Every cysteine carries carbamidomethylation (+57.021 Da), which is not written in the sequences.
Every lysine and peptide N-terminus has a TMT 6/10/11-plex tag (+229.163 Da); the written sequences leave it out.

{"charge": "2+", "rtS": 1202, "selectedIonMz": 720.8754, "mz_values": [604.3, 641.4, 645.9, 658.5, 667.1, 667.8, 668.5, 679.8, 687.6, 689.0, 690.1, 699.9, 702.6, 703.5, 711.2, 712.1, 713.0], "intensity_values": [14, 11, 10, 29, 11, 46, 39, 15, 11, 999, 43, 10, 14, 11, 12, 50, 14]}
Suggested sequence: GSTEDQM[Oxidation]AK - 0.60
Precursor neutral mass: 1439.736 Da
Identified fragments: 712.1 precursor-H2O^2

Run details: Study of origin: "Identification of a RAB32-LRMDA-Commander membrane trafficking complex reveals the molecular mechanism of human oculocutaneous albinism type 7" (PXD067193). Taxon: Homo sapiens. Sample details: material: GFP-trap pulldown from cultured cells; treatment: GFP-trap pull-down; method: TMT 10plex, high-pH fractionated, SPS-MS3, Proteome Discoverer result file. The sample was digested using trypsin. Precursors were fragmented using CID. MS2 resolution: low (0.5 m/z tolerance).